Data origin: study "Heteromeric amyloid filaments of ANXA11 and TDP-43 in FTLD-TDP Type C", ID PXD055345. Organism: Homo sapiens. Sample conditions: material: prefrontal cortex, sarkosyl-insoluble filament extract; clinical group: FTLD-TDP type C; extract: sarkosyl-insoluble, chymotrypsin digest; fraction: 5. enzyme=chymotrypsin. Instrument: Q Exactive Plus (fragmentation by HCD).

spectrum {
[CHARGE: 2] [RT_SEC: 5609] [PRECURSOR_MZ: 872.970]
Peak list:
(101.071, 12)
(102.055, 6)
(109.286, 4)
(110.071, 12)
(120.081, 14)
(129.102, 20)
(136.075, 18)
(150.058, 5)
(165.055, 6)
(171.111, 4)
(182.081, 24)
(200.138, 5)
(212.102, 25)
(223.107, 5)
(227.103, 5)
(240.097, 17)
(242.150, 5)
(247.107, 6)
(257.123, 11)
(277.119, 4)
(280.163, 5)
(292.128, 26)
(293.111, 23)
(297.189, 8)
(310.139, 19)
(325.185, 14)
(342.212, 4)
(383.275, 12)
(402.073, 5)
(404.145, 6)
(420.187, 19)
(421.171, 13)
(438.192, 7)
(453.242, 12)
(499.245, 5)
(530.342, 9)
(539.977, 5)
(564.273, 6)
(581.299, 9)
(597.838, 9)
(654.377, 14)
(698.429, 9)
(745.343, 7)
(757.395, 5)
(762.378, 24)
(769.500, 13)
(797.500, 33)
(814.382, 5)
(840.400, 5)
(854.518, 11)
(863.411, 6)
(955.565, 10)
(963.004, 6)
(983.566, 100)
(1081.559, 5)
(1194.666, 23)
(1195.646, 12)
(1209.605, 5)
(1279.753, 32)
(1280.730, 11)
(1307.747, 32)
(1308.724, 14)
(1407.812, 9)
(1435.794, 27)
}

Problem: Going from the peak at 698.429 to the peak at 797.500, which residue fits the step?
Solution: The peaks are 99.071 apart, matching valine (V) with residue mass 99.068.

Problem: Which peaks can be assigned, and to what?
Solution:
182.081: y(1)
310.139: y(2)
438.192: y(3)
762.378: y(6)
383.275: b(3)
530.342: b(4)
698.429: b(6)
797.500: b(7)
854.518: b(8)
983.566: b(9)
1194.666: b(11)
597.838: b(11)^2
1307.747: b(12)
654.377: b(12)^2
1435.794: b(13)
292.128: y(2)-18
293.111: y(2)-17
420.187: y(3)-18
421.171: y(3)-17
745.343: y(6)-17
955.565: a(9)
1279.753: a(12)
1407.812: a(13)
171.111: internal AV
212.102: internal PN
227.103: internal EP
242.150: internal IQ
257.123: internal QQ
325.185: internal PNI
453.242: internal PNIQ
581.299: internal PNIQQ
101.071: imm(Q)
102.055: imm(E)
120.081: imm(F)
136.075: imm(Y)

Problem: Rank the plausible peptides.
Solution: {"LLRFPAVGEPNIQQY": "99%"}

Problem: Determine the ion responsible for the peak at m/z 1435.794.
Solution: That peak, m/z 1435.794, is b(13): the first 13 residues (LLRFPAVGEPNIQ), charge 1+.

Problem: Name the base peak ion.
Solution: At m/z 983.566 the ion is b(9), which denotes the first 9 residues (LLRFPAVGE), charge 1+.